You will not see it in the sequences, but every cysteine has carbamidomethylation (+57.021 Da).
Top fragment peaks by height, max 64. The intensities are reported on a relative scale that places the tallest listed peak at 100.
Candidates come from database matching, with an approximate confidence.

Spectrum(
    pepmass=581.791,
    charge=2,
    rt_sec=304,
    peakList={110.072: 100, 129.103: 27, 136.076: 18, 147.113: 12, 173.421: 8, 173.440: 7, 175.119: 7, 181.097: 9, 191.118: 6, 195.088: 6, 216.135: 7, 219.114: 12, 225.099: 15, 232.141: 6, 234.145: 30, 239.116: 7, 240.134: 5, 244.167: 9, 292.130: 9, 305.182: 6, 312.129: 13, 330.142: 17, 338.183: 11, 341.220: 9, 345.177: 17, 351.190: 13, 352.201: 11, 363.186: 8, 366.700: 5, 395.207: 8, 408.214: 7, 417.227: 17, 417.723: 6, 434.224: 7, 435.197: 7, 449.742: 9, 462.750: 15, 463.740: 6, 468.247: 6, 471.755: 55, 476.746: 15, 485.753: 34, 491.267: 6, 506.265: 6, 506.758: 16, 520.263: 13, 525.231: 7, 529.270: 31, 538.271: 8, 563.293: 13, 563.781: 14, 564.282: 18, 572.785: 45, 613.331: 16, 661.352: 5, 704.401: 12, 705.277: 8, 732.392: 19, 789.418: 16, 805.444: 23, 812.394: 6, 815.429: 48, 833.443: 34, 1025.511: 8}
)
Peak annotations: 110.072 (H immonium) | 195.088 (b2) | 225.099 (int HS) | 239.116 (int TH) | 312.129 (y3-H2O) | 330.142 (y3) | 351.190 (b3) | 366.700 (b8(2+)) | 408.214 (b9-H2O(2+)) | 417.227 (b9(2+)) | 476.746 (b10-H2O(2+)) | 485.753 (b10(2+)) | 520.263 (b11-H2O(2+)) | 529.270 (b11(2+)) | 572.785 (p-H2O(2+)) | 661.352 (b7) | 704.401 (a8) | 732.392 (b8) | 805.444 (a9) | 812.394 (y9) | 815.429 (b9-H2O) | 833.443 (b9) | 1025.511 (y11)
Peptide: HGRPGVGATHSS [99%]
PTMs: none | Elemental formula: C47H75N19O16 | Theoretical neutral mass: 1161.5639 Da | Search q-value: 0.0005 | Precursor neutral mass: 1161.567 Da | Cleavage: one end was not made by the enzyme | Stretches of unproven order: P4-G7

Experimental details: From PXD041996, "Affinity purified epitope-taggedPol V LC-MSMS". The sample was taken from Arabidopsis thaliana. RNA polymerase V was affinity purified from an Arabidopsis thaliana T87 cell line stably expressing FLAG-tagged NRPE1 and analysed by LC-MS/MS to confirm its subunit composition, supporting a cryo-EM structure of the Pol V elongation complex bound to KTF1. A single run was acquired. Sample details: strain: T87 cell line; material: cultured cells; genotype: stably expressing 3xFLAG-10xHis-NRPE1 and GFP; extract: anti-FLAG affinity purified Pol V complex; medium: JPL3 medium. The peptides come from proteins digested with trypsin. The fragmentation method was HCD, and the measurements were made on Q Exactive.